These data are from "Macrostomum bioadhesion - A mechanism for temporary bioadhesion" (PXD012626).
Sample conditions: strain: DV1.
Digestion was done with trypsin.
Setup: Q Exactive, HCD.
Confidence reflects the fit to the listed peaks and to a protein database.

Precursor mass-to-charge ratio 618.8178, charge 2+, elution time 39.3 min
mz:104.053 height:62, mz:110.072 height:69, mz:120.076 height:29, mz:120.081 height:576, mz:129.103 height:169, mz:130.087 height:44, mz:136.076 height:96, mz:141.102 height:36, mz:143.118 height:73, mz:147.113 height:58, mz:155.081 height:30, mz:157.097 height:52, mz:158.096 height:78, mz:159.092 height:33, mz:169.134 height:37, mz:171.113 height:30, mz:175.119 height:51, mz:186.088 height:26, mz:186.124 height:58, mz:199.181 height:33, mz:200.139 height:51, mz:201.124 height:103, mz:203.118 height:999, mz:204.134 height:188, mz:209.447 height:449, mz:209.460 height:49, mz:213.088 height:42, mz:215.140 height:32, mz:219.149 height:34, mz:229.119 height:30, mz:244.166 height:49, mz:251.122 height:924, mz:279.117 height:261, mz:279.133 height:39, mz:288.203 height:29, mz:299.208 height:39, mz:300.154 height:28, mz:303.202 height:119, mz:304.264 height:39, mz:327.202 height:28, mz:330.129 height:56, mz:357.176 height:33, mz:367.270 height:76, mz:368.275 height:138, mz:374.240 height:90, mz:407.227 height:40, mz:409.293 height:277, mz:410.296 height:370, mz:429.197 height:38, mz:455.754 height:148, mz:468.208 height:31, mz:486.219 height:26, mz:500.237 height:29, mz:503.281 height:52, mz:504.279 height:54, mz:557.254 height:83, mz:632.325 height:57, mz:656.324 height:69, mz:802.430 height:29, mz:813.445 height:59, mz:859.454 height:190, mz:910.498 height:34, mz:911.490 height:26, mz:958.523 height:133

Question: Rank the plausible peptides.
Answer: FMVGGIEEAVGK (prob. 0.99)

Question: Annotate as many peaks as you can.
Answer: y(1) 147.11; y(2) 204.13; y(3) 303.20; y(4) 374.24; y(5) 503.28; y(6) 632.33; y(8) 802.43; y(9) 859.45; y(10) 958.52; b(2) 279.12; y(1)-H2O 129.10; y(1)-NH3 130.09; y(2)-H2O 186.12; a(2) 251.12; int(GIE) 300.15; int(VGGI) 327.20; int(EEA) 330.13; int(GGIE) 357.18; int(GIEE) 429.20; immonium M 104.05; immonium F 120.08

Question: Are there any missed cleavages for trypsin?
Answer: No missed sites.